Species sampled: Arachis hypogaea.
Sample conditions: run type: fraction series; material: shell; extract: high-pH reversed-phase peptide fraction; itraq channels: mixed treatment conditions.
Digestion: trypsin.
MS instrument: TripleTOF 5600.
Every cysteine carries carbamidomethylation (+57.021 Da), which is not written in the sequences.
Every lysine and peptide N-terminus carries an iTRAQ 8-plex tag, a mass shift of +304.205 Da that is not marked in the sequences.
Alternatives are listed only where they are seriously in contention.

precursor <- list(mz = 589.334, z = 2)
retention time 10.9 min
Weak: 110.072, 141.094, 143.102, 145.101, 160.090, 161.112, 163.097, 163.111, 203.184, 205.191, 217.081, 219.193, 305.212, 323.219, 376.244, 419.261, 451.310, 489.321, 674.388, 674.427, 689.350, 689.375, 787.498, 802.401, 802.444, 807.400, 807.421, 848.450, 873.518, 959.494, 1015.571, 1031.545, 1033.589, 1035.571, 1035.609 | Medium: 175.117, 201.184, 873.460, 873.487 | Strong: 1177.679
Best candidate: ALGQISER - probable, 90%
PTMs: only the fixed ones | Chemical formula: C43[13C]7H88N15[15N]O16 | Calculated mass: 1176.6769 Da | Cleavages seen: 5 of 7 | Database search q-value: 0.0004 | Precursor neutral mass: 1176.653 Da
Fragment ions:
m/z 175.117: y1
m/z 305.212: intact tag
m/z 376.244: b1
m/z 489.321: b2
m/z 674.427: b4
m/z 689.350: y6
m/z 787.498: b5
m/z 802.444: y7
m/z 1177.679: precursor